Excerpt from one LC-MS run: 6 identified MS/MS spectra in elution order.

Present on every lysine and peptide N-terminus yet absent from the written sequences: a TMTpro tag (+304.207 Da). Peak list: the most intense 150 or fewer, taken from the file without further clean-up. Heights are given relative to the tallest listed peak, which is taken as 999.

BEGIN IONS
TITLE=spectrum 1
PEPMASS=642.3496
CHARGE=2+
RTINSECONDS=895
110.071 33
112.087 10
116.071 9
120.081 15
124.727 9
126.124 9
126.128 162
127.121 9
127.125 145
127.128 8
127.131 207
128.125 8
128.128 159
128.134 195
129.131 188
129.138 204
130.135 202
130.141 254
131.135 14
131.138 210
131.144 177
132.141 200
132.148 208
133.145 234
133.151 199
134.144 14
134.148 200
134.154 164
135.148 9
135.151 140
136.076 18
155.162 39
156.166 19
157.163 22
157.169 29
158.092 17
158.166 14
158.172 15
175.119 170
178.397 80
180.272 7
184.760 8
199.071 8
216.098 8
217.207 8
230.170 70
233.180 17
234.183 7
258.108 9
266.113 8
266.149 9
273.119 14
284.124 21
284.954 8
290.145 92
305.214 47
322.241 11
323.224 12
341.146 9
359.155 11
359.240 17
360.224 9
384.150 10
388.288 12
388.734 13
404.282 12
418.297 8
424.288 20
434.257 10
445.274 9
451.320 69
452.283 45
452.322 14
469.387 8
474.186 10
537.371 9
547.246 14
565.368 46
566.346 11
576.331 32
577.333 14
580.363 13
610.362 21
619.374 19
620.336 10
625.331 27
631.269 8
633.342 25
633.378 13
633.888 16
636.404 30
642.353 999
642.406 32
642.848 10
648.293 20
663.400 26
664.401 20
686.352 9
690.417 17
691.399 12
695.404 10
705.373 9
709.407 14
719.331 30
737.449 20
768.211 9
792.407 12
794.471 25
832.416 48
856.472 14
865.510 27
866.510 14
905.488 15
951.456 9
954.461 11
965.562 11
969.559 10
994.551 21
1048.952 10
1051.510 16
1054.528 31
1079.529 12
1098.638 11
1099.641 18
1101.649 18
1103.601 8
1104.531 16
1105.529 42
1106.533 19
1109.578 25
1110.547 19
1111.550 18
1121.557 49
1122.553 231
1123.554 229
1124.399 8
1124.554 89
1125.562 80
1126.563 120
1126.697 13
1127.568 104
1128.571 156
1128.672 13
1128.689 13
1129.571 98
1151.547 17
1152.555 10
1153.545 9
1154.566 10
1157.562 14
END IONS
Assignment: FLATGAEDR
ID confidence: 99%
Modifications: only the fixed ones; Cleavages seen: 8 of 8; Source protein: General transcriptional corepressor TUP1 (TUP1, P16649); Protein's organism: Saccharomyces cerevisiae; Order not shown by the fragments: none
Peak identities: imm. R-NH3 (112.087); imm. F (120.081); reporter ion (126.124); reporter ion (126.128); reporter ion (127.121); reporter ion (127.125); reporter ion (127.128); reporter ion (127.131); reporter ion (128.125); reporter ion (128.128); reporter ion (128.134); reporter ion (129.131); reporter ion (129.138); reporter ion (130.135); reporter ion (130.141); reporter ion (131.135); reporter ion (131.138); reporter ion (131.144); reporter ion (132.141); reporter ion (132.148); reporter ion (133.145); reporter ion (133.151); reporter ion (134.144); reporter ion (134.148); reporter ion (134.154); reporter ion (135.148); reporter ion (135.151); y1-NH3 (158.092); y1 (175.119); GAE internal (258.108); y2-NH3 (273.119); y2 (290.145); intact tag (305.214); TGAE internal (359.155); a1 (424.288); b1 (452.283); a2 (537.371); y5 (547.246); b2 (565.368); y6-NH3 (631.269); parent-H2O++ (633.342); b3 (636.404); y6 (648.293); y7 (719.331); b4 (737.449); b5 (794.471); y8 (832.416); b6 (865.510); b6 isotope (866.510); b7 (994.551); b8 (1109.578)

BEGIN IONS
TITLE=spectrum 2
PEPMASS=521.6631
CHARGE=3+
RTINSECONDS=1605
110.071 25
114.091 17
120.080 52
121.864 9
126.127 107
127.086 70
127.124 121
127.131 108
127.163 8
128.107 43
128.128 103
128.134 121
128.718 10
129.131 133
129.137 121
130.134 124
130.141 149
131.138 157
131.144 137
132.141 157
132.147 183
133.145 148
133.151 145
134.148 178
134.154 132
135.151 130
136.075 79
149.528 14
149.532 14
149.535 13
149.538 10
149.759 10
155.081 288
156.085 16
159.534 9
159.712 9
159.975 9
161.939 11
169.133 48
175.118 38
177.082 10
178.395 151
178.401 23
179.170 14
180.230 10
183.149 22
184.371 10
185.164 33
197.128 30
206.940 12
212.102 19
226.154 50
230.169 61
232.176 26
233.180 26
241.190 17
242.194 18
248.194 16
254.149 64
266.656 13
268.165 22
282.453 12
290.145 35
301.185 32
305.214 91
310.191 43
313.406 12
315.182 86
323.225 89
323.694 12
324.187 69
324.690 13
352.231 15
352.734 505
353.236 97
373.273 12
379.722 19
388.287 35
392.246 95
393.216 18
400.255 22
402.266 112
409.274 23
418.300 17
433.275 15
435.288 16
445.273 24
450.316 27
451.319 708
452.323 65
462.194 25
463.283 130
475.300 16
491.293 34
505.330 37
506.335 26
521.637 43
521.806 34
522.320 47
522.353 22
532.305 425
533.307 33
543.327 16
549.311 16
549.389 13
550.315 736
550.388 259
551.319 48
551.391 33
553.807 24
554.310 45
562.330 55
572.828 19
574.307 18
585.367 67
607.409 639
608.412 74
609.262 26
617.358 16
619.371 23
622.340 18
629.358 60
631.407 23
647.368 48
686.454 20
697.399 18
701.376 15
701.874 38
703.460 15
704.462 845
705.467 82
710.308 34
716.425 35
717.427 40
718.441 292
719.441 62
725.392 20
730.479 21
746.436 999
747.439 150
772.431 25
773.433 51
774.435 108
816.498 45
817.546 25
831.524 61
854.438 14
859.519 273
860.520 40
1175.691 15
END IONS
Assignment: SASPVLPGVK
ID confidence: 99%
Modifications: only the fixed ones; Cleavages seen: 9 of 9; Source protein: SWI5-dependent HO expression protein 3 (SHE3, P38272); Protein's organism: Saccharomyces cerevisiae; Order not shown by the fragments: none
Peak identities: reporter ion (126.127); PG-CO internal (127.086); reporter ion (127.124); reporter ion (127.131); reporter ion (128.128); reporter ion (128.134); reporter ion (129.131); reporter ion (129.137); reporter ion (130.134); reporter ion (130.141); reporter ion (131.138); reporter ion (131.144); reporter ion (132.141); reporter ion (132.147); reporter ion (133.145); reporter ion (133.151); reporter ion (134.148); reporter ion (134.154); reporter ion (135.151); PG internal (155.081); PG internal isotope (156.085); PV-CO internal (169.133); PV internal (197.128); PGV internal (254.149); LPG internal (268.165); intact tag (305.214); y4++ (352.734); y4++ isotope (353.236); b1 (392.246); y5++ (409.274); a2 (435.288); b2-H2O (445.273); y1 (451.319); y1 isotope (452.323); b2 (463.283); b3-H2O (532.305); b3-H2O isotope (533.307); b3 (550.315); y2 (550.388); b3 isotope (551.319); y2 isotope (551.391); y3 (607.409); y3 isotope (608.412); a4 (619.371); b4-H2O (629.358); b4 (647.368); y4-H2O (686.454); y4 (704.462); y4 isotope (705.467); a5 (718.441); a5 isotope (719.441); b5 (746.436); b5 isotope (747.439); y5 (817.546); a6 (831.524); b6 (859.519); b6 isotope (860.520)

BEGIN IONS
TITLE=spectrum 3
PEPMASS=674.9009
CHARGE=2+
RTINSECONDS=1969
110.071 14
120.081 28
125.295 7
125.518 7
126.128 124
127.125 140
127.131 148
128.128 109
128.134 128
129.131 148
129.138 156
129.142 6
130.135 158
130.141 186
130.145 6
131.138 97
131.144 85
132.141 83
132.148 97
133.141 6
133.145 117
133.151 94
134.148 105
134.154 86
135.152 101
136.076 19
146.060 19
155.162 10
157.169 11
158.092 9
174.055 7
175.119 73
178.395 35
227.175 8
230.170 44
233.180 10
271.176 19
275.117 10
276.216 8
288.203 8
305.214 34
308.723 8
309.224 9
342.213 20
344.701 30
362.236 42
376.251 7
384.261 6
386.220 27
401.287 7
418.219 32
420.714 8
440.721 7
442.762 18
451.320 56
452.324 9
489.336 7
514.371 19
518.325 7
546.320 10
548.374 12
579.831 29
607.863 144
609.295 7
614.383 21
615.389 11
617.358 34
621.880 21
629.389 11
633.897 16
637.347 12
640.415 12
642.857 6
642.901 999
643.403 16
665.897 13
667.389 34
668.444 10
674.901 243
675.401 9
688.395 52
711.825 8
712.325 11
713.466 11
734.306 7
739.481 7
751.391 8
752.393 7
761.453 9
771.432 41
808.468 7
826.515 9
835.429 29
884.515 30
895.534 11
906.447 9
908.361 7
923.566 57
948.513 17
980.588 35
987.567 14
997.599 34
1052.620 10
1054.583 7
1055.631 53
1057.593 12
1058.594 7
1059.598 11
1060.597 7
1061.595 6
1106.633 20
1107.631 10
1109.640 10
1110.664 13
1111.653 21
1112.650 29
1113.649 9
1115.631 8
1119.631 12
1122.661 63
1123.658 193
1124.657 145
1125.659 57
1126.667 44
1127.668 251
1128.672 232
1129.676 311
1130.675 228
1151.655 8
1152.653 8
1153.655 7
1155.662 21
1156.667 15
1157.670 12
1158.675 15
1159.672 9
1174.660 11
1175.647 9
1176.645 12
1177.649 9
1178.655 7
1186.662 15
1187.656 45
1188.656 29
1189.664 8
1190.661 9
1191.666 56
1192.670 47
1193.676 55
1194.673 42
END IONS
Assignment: GPSAAM(+15.99)LLLR
ID confidence: 90%
Modifications: oxidation on M6; Cleavages seen: 8 of 9; Source protein: CDC25-like phosphatase YCH1 (YCH1, P42937); Protein's organism: Saccharomyces cerevisiae; Order not shown by the fragments: P2-S3
Peak identities: reporter ion (126.128); reporter ion (127.125); reporter ion (127.131); reporter ion (128.128); reporter ion (128.134); reporter ion (129.131); reporter ion (129.138); reporter ion (129.142); reporter ion (130.135); reporter ion (130.141); reporter ion (130.145); reporter ion (131.138); reporter ion (131.144); reporter ion (132.141); reporter ion (132.148); reporter ion (133.141); reporter ion (133.145); reporter ion (133.151); reporter ion (134.148); reporter ion (134.154); reporter ion (135.152); y1-NH3 (158.092); y1 (175.119); y2-NH3 (271.176); y2 (288.203); intact tag (305.214); b1 (362.236); y3-NH3 (384.261); y3 (401.287); y4 (514.371); a3 (518.325); b3 (546.320); b4 (617.358); parent-CH4SO++ (642.901); parent-CH4SO++ isotope (643.403); parent-H2O++ (665.897); y6-CH4SO (668.444); parent++ (674.901); parent++ isotope (675.401); b5 (688.395); y7-CH4SO (739.481); b6-CH4SO (771.432); y8-CH4SO (826.515); b6 (835.429); b7-CH4SO (884.515); y9-CH4SO (923.566); b7 (948.513); y9 (987.567); b8-CH4SO (997.599)

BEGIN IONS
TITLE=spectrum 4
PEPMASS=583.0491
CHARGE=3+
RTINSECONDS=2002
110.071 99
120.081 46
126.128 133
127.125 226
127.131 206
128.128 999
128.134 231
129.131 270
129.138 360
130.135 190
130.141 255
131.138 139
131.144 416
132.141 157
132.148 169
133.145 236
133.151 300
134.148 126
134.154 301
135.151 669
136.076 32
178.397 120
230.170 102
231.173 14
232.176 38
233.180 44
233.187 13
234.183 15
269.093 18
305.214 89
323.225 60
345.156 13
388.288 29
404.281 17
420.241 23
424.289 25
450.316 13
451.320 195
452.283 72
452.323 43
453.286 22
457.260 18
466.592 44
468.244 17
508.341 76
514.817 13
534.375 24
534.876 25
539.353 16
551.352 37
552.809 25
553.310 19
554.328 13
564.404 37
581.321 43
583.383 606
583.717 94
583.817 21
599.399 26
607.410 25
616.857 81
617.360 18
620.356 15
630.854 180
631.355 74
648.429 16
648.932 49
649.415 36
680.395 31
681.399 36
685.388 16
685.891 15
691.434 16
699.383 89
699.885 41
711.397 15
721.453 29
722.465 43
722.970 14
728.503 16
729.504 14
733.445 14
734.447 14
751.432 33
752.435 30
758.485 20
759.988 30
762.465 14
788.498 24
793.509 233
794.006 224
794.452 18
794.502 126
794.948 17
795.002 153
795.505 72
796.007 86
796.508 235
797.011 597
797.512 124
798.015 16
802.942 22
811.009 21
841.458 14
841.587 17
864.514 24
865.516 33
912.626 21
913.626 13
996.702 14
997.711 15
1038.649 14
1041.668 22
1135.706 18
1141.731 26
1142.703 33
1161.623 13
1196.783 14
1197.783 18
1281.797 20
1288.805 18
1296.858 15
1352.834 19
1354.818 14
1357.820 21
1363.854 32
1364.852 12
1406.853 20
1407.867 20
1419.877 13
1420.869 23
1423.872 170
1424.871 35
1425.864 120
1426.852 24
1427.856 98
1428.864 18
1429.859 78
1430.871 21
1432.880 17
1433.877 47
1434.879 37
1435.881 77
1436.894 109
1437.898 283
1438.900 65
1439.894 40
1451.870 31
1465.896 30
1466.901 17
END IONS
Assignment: FVEALKK
ID confidence: 90%
Modifications: only the fixed ones; Cleavages seen: 6 of 6; Source protein: Phosphomannomutase (SEC53, P07283); Protein's organism: Saccharomyces cerevisiae; Order not shown by the fragments: none
Peak identities: imm. F (120.081); reporter ion (126.128); reporter ion (127.125); reporter ion (127.131); reporter ion (128.128); reporter ion (128.134); reporter ion (129.131); reporter ion (129.138); reporter ion (130.135); reporter ion (130.141); reporter ion (131.138); reporter ion (131.144); reporter ion (132.141); reporter ion (132.148); reporter ion (133.145); reporter ion (133.151); reporter ion (134.148); reporter ion (134.154); reporter ion (135.151); intact tag (305.214); a1 (424.289); y1 (451.320); b1 (452.283); y1 isotope (452.323); b1 isotope (453.286); y4++ (534.375); y4++ isotope (534.876); b2 (551.352); y6++ (648.429); b3 (680.395); b4 (751.432); b4 isotope (752.435); b5 (864.514); y3 (996.702); y3 isotope (997.711); y5 (1196.783); y5 isotope (1197.783)

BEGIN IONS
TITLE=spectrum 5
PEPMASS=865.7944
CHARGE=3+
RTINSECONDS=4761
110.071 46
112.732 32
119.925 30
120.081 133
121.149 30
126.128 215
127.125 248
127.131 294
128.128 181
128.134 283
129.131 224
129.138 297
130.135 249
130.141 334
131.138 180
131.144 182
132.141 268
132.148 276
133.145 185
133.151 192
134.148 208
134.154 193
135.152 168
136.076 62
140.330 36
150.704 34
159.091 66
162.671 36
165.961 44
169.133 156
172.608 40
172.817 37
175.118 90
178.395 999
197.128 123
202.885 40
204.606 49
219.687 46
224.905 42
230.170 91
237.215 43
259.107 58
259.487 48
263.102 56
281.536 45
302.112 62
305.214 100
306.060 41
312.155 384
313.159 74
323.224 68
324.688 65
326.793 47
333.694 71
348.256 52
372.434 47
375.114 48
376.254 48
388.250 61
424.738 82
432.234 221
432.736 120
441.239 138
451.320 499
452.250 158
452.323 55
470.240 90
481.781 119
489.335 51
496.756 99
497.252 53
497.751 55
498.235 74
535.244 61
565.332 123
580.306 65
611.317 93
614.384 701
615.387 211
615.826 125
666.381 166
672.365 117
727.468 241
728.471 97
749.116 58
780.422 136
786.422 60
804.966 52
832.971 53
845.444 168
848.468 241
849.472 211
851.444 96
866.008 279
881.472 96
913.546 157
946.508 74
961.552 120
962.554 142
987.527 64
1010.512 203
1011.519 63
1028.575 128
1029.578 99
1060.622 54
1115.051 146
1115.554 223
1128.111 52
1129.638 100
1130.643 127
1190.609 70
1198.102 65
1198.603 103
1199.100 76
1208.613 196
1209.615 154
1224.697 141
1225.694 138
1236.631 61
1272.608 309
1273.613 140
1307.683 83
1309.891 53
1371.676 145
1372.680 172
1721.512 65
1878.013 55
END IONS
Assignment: M(+15.99)ITNTEFDVPVDWLYK
ID confidence: 99%
Modifications: oxidation on M1; Cleavages seen: 13 of 15; Source protein: GLC7-interacting protein 3 (GIP3, Q03016); Protein's organism: Saccharomyces cerevisiae; Order not shown by the fragments: F7-D8, P10-V11
Peak identities: imm. F (120.081); reporter ion (126.128); reporter ion (127.125); reporter ion (127.131); reporter ion (128.128); reporter ion (128.134); reporter ion (129.131); reporter ion (129.138); reporter ion (130.135); reporter ion (130.141); reporter ion (131.138); reporter ion (131.144); reporter ion (132.141); reporter ion (132.148); reporter ion (133.145); reporter ion (133.151); reporter ion (134.148); reporter ion (134.154); reporter ion (135.152); imm. Y (136.076); imm. W (159.091); intact tag (305.214); DVP internal (312.155); DVP internal isotope (313.159); y1 (451.320); b1 (452.250); y1 isotope (452.323); PVDW internal (498.235); b2 (565.332); PVDWL internal (611.317); y2 (614.384); y2 isotope (615.387); b3 (666.381); y3 (727.468); y3 isotope (728.471); b4 (780.422); b5 (881.472); y4 (913.546); b6 (1010.512); b6 isotope (1011.519); y5 (1028.575); y5 isotope (1029.578); b8-CH4SO (1208.613); b8-CH4SO isotope (1209.615); y7 (1224.697); y7 isotope (1225.694); b8 (1272.608); b8 isotope (1273.613); b9-CH4SO (1307.683); b9 (1371.676); b9 isotope (1372.680)

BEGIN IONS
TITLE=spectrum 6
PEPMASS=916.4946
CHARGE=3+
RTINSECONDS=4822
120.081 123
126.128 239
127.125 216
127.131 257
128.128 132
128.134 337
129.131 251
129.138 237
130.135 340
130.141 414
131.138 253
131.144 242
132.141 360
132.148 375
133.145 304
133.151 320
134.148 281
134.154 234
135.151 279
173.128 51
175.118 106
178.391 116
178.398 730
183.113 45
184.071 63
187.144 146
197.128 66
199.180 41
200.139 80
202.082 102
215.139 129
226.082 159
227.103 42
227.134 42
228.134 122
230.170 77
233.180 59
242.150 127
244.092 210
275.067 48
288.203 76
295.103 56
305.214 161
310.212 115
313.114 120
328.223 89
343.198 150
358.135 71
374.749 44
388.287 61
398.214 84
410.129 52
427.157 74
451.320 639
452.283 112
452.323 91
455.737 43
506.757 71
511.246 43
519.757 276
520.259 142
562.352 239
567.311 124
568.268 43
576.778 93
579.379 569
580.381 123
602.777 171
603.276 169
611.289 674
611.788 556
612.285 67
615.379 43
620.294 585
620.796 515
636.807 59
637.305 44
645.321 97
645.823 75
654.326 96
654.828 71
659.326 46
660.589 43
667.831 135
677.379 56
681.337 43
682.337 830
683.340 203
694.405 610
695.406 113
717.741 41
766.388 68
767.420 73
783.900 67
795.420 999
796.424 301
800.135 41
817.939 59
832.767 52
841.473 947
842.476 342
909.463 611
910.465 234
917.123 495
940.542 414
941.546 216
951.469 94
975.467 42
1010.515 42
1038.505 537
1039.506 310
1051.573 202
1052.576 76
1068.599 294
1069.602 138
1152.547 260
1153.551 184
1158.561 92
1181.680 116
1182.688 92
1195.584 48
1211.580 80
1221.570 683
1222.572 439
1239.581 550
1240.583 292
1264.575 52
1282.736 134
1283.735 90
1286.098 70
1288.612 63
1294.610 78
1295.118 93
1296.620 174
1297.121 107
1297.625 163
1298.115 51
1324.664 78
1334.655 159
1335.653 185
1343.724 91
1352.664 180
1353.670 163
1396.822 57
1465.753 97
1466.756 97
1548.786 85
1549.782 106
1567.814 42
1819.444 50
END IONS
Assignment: FDDINENSILTIQVFDQK
ID confidence: 99%
Modifications: only the fixed ones; Cleavages seen: 17 of 17; Source protein: E3 ubiquitin-protein ligase RSP5 (RSP5, P39940); Protein's organism: Saccharomyces cerevisiae; Order not shown by the fragments: none
Peak identities: imm. F (120.081); reporter ion (126.128); reporter ion (127.125); reporter ion (127.131); reporter ion (128.128); reporter ion (128.134); reporter ion (129.131); reporter ion (129.138); reporter ion (130.135); reporter ion (130.141); reporter ion (131.138); reporter ion (131.144); reporter ion (132.141); reporter ion (132.148); reporter ion (133.145); reporter ion (133.151); reporter ion (134.148); reporter ion (134.154); reporter ion (135.151); NS-H2O internal (184.071); LT-CO internal (187.144); LT-H2O internal (197.128); IN-CO internal (200.139); NS internal (202.082); LT internal (215.139); NE-H2O internal (226.082); IN internal (228.134); IQ internal (242.150); NE internal (244.092); intact tag (305.214); ILT-H2O internal (310.212); ILT internal (328.223); TIQ internal (343.198); NEN internal (358.135); y1 (451.320); b1 (452.283); y1 isotope (452.323); y2-NH3 (562.352); b2 (567.311); y2 (579.379); y2 isotope (580.381); y3-NH3 (677.379); b3 (682.337); b3 isotope (683.340); y3 (694.405); y3 isotope (695.406); b4 (795.420); b4 isotope (796.424); y4 (841.473); y4 isotope (842.476); b5 (909.463); b5 isotope (910.465); y5 (940.542); y5 isotope (941.546); a6 (1010.515); b6 (1038.505); b6 isotope (1039.506); y6-NH3 (1051.573); y6-NH3 isotope (1052.576); y6 (1068.599); y6 isotope (1069.602); b7 (1152.547); b7 isotope (1153.551); y7 (1181.680); y7 isotope (1182.688); a8 (1211.580); b8-H2O (1221.570); b8-H2O isotope (1222.572); b8 (1239.581); b8 isotope (1240.583); y8 (1282.736); y8 isotope (1283.735); a9 (1324.664); b9-H2O (1334.655); b9-H2O isotope (1335.653); b9 (1352.664); b9 isotope (1353.670); b10 (1465.753); b10 isotope (1466.756); b11-H2O (1548.786); b11-NH3 (1549.782)

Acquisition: Organism: Saccharomyces cerevisiae. Cells harvested by centrifugation, rinsed with 20% TCA, digested, TMT-labelled and multiplexed; proteome and phosphopeptide-enriched fractions analysed on Orbitrap Fusion Lumos and Orbitrap Eclipse. Conditions of this sample: strain: W303; material: cells; genotype: wild type; medium: YEPD (yeast extract, peptone, glucose); method: TMT isobaric labelling. Digestion was done with trypsin. The data were collected using HCD fragmentation.